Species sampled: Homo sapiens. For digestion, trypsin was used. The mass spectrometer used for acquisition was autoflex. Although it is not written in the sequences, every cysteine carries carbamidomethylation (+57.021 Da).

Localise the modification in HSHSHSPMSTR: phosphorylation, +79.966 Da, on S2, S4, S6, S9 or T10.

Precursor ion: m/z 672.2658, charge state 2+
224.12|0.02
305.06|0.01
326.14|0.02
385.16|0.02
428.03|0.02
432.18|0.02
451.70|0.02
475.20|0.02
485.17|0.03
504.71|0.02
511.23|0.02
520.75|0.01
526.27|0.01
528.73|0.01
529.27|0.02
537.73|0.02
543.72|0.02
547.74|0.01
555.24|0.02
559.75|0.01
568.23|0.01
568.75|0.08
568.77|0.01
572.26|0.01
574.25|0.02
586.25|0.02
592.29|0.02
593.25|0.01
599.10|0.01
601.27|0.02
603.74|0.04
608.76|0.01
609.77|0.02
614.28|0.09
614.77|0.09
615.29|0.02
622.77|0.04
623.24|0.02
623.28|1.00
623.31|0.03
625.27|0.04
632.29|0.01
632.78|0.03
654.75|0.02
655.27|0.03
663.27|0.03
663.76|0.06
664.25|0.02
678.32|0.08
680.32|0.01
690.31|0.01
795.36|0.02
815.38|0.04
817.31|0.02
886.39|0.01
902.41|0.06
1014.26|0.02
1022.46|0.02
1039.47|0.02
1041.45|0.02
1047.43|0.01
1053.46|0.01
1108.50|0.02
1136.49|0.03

The site turns out to be S2: HS[Phospho]HSHSPMSTR. y8²⁺ at 451.70, y8 at 902.41 and y9 at 1039.47 will fit S2 but will not fit S4. y6 at 678.32, y7 at 815.38 and y8 at 902.41 can be explained by S2 but not by S6. S2 accounts for y6 at 678.32, y7 at 815.38 and y8 at 902.41, which S9 cannot do.

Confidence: 98%
Peak labels:
678.32	y6
815.38	y7
902.41	y8
451.70	y8²⁺
1039.47	y9
603.74	y10²⁺
305.06	b2
511.23	y9-H2O²⁺
1108.50	y10-H3PO4
568.23	b5-H3PO4
655.27	b6-H3PO4
623.28	p-H3PO4²⁺
663.27	p-H2O²⁺